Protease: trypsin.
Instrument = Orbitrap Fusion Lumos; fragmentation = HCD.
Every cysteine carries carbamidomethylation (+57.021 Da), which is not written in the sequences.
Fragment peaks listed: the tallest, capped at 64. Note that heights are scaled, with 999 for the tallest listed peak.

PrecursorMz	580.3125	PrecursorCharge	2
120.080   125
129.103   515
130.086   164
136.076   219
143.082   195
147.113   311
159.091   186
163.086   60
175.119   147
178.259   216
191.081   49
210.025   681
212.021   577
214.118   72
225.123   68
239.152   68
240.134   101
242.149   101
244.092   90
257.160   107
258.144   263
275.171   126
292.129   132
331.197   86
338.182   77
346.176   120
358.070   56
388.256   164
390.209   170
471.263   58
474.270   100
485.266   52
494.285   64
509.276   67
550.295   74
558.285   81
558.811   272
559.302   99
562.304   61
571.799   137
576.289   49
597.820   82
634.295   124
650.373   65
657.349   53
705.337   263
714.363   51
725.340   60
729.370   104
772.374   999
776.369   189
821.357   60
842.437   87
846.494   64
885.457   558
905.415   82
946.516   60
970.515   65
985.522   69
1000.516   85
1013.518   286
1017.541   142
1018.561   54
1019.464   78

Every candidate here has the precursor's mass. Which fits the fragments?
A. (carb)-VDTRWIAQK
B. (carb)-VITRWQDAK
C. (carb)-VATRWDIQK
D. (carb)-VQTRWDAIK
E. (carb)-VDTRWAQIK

Candidate C.

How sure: fairly confident, 85%
Matched peaks:
ion	m/z
y1-18	129.103
y1-17	130.086
b1	143.082
y1	147.113
imm W	159.091
b2	214.118
y2-18	257.160
y2-17	258.144
y2	275.171
y3	388.256
b4	471.263
y4-18	485.266
y8^2	509.276
prec-17^2	571.799
b5	657.349
b6	772.374
b7	885.457
y7	946.516
a8	985.522
y8-17	1000.516
b8	1013.518
y8	1017.541